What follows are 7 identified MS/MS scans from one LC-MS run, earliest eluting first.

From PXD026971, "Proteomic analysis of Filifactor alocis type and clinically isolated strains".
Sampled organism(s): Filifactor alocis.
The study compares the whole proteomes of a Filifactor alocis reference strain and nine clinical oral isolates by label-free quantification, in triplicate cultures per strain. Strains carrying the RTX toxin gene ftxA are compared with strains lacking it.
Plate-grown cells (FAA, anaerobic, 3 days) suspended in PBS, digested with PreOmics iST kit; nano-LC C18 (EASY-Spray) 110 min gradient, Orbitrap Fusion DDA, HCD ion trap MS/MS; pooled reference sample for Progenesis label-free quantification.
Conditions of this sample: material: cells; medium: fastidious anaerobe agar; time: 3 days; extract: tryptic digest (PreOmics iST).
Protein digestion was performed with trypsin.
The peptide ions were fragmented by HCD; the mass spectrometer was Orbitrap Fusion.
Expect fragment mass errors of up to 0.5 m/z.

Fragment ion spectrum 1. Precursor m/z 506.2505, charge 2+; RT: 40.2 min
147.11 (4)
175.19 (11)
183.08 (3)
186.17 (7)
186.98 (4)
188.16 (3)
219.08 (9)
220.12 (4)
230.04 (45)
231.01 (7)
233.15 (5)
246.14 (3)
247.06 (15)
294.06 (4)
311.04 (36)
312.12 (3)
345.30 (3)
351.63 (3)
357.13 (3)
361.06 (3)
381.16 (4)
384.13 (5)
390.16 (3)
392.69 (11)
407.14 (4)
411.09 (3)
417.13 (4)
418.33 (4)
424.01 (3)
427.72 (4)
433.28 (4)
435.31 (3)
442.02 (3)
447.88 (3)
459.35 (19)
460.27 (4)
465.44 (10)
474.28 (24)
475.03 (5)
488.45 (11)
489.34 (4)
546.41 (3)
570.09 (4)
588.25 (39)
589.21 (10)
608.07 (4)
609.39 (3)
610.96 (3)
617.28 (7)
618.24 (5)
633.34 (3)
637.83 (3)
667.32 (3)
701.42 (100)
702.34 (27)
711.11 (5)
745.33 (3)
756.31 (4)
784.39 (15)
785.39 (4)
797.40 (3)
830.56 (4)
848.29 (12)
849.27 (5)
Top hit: YM[Oxidation]IENVAR, probability 99%
Mods: oxidation on M2
Bonds covered: 7 of 7
What each peak is:
- 701.42: y6
- 230.04: y4^2
- 588.25: y5
- 311.04: b2
- 702.34: y6 13C
- 459.35: y4
- 848.29: y7
- 175.19: y1
- 589.21: y5 13C
- 849.27: y7 13C
- 460.27: y4 13C
- 345.30: y3
- 246.14: y2
- 667.32: b5

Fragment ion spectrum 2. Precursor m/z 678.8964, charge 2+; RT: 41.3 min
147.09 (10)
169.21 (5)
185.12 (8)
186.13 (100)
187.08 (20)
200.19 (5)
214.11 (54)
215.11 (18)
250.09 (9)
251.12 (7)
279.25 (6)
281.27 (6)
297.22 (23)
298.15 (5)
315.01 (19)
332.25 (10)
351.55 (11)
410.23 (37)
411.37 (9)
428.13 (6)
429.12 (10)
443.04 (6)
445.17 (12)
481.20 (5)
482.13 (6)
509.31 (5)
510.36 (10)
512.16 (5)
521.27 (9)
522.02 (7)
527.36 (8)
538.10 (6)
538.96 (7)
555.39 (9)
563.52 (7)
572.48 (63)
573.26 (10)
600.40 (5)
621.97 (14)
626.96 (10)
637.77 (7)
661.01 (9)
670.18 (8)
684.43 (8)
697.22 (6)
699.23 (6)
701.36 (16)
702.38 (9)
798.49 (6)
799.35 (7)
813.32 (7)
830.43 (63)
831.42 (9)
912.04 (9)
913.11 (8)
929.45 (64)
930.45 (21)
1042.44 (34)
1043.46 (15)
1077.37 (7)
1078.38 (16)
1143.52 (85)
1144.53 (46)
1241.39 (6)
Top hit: NVTLVEQQLGKK, probability 99%
Mods: none
Bonds covered: 9 of 11
What each peak is:
- 186.13: a2
- 1143.52: y10
- 929.45: y8
- 830.43: y7
- 572.48: y10^2
- 214.11: b2
- 1144.53: y10 13C
- 410.23: b4-18
- 1042.44: y9
- 297.22: b3-18
- 930.45: y8 13C
- 315.01: b3
- 701.36: y6
- 1043.46: y9 13C
- 621.97: y11^2
- 445.17: y4
- 351.55: y6^2
- 510.36: b5-17
- 332.25: y3
- 147.09: y1
- 702.38: y6 13C
- 831.42: y7 13C
- 411.37: b4-18 13C
- 555.39: y5-18
- 527.36: b5
- 684.43: y6-17
- 522.02: y9^2
- 813.32: y7-17
- 509.31: b5-18

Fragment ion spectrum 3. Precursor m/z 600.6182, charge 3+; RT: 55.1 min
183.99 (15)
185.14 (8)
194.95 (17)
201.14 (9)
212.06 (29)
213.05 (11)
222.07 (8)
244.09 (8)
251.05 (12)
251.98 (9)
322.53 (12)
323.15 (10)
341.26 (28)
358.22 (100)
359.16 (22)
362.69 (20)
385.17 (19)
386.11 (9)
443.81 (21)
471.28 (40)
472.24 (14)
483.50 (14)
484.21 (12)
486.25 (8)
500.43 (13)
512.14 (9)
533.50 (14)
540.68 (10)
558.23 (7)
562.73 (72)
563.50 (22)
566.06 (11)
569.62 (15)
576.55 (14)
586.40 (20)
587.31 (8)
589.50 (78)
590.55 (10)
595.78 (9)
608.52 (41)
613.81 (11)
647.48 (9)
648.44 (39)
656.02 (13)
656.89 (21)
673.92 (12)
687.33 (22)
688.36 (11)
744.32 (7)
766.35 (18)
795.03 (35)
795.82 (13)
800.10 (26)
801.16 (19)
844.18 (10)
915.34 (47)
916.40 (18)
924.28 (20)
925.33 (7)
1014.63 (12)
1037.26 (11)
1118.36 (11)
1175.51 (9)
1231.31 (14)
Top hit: NPGGYC[Carbamidomethyl]HVDLTDIPNK, probability 99%
Mods: carbamidomethylation on C6
Bonds covered: 10 of 15
What each peak is:
- 358.22: y3
- 562.73: y15^3
- 915.34: y8
- 471.28: y4
- 795.03: y14^2
- 212.06: b2
- 687.33: y6
- 359.16: y3 13C
- 586.40: y5
- 766.35: y13^2
- 916.40: y8 13C
- 183.99: a2
- 472.24: y4 13C
- 576.55: y10^2
- 1014.63: y9
- 251.05: b3-18
- 688.36: y6 13C
- 587.31: y5 13C
- 244.09: y2-17

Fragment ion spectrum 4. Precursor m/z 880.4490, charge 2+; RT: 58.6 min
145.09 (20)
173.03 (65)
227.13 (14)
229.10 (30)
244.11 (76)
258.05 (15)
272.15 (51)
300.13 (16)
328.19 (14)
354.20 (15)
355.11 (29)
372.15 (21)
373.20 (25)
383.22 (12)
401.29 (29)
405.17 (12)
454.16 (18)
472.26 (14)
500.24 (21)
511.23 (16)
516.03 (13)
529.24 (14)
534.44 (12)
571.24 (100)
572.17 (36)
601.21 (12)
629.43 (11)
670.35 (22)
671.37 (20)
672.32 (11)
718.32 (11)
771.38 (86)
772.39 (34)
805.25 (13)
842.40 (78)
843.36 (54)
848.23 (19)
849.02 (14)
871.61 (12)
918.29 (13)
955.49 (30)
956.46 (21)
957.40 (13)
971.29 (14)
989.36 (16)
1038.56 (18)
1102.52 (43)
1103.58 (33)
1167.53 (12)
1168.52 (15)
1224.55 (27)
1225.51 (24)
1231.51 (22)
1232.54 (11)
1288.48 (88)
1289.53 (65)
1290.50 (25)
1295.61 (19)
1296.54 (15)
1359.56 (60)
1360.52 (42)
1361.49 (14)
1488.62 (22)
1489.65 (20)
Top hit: TAVEAGEM[Oxidation]LATVAQQPK, probability 99%
Mods: oxidation on M8
Bonds covered: 13 of 16
What each peak is:
- 571.24: y5
- 1288.48: y12
- 771.38: y7
- 842.40: y8
- 244.11: y2 or a3
- 1289.53: y12 13C
- 173.03: b2
- 1359.56: y13
- 843.36: y8 13C
- 272.15: b3
- 1102.52: y10
- 1360.52: y13 13C
- 572.17: y5 13C
- 772.39: y7 13C
- 1103.58: y10 13C
- 955.49: y9
- 401.29: b4
- 355.11: y3-17
- 373.20: a4
- 1231.51: y11
- 670.35: y6
- 1488.62: y14
- 500.24: y4
- 372.15: y3
- 956.46: y9 13C
- 1489.65: y14 13C
- 145.09: a2
- 454.16: b5-18
- 989.36: b10
- 511.23: b6-18
- 354.20: y3-18
- 529.24: b6
- 971.29: b10-18
- 227.13: y2-17
- 472.26: b5
- 805.25: b8
- 918.29: b9
- 871.61: p-18^2
- 383.22: b4-18
- 1232.54: y11 13C

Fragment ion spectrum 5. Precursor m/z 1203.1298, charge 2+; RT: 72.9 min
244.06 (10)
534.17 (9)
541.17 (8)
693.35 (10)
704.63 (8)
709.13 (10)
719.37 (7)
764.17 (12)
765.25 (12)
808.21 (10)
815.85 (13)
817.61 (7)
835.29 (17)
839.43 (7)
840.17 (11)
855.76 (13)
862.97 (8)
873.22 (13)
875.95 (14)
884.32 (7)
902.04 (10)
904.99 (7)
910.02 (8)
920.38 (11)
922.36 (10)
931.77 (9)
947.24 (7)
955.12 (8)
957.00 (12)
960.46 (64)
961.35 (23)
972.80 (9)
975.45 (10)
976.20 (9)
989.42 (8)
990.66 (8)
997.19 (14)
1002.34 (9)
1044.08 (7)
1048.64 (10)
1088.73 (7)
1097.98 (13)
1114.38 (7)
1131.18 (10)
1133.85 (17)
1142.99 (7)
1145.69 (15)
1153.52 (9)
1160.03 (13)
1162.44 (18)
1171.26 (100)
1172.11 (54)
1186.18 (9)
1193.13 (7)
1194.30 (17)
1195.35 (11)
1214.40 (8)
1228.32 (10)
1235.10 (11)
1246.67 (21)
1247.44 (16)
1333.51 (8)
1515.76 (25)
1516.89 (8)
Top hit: LNGEEM[Oxidation]SIGVITGKPVAFGGSLGR, probability 90%
Mods: oxidation on M6
Bonds covered: 8 of 23
What each peak is:
- 960.46: y10
- 1515.76: y16
- 961.35: y10 13C
- 1246.67: y13
- 1194.30: p-18^2
- 1145.69: y12
- 873.22: b8-17
- 764.17: y8
- 693.35: y7
- 1516.89: y16 13C
- 947.24: b9
- 1088.73: y11

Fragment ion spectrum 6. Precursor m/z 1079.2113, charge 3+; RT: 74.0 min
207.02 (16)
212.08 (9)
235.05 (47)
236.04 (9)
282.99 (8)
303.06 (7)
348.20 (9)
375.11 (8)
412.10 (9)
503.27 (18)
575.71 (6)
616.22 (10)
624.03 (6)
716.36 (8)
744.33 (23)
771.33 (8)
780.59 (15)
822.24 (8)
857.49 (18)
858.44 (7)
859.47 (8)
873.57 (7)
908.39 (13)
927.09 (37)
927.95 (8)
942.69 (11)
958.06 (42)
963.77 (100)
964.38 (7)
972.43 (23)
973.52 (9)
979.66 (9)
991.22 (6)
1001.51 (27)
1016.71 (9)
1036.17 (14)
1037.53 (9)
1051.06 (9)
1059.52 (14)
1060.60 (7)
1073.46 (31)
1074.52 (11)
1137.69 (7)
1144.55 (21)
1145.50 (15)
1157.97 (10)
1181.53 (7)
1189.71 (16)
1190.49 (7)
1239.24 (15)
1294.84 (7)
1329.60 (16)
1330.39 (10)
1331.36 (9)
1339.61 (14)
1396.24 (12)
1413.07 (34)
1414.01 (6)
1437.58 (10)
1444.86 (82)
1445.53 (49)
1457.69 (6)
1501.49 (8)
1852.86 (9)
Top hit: YALPNAEVM[Oxidation]IHQPLGGAQGQATDIQIQAER, probability 99%
Mods: oxidation on M9
Bonds covered: 20 of 29
What each peak is:
- 963.77: y27^3
- 1444.86: y27^2
- 235.05: b2
- 927.09: y18^2
- 1073.46: y9
- 1001.51: y28^3
- 744.33: y6
- 972.43: y8
- 1144.55: y10
- 857.49: y7
- 503.27: y4
- 207.02: a2
- 1329.60: y12
- 1189.71: y22^2
- 1239.24: y23^2
- 1145.50: y10 13C
- 1339.61: y25^2
- 1059.52: y20^2
- 1396.24: y26^2
- 1074.52: y9 13C
- 616.22: y5
- 1852.86: y18
- 348.20: b3
- 1037.53: b20-18^2
- 973.52: y8 13C
- 375.11: y3
- 1501.49: y28^2
- 822.24: y16^2
- 1294.84: y24-18^2
- 1457.69: y13
- 991.22: y19^2

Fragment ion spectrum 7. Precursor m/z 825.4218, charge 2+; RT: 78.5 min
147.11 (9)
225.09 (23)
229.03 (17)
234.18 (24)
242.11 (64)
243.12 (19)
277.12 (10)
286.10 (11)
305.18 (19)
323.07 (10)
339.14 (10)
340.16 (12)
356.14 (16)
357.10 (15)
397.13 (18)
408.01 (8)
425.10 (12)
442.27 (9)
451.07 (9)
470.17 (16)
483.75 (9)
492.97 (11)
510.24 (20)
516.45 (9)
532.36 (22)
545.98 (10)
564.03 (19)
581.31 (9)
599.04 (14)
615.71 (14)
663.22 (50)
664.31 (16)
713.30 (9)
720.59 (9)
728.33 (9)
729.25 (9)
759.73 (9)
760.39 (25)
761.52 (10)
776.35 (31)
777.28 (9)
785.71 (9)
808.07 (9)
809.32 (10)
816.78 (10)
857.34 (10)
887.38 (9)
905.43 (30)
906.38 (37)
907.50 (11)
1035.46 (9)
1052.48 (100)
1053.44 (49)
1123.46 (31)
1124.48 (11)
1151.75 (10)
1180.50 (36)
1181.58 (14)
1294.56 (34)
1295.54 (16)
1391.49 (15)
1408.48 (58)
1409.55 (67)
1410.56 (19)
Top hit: LQNNGAFEIMNLASK, probability 99%
Mods: none
Bonds covered: 12 of 14
What each peak is:
- 1052.48: y9
- 242.11: b2
- 1408.48: y13
- 663.22: y6
- 1053.44: y9 13C
- 1180.50: y11
- 1294.56: y12
- 1123.46: y10
- 776.35: y7
- 905.43: y8
- 234.18: y2
- 225.09: b2-17
- 532.36: y5
- 510.24: b5-17
- 305.18: y3
- 470.17: b4
- 1295.54: y12 13C
- 356.14: b3
- 664.31: y6 13C
- 1181.58: y11 13C
- 1124.48: y10 13C
- 339.14: b3-17
- 857.34: b8-17
- 777.28: y7 13C
- 147.11: y1
- 728.33: b7-17
- 442.27: a4
- 1035.46: y9-17
- 887.38: y8-18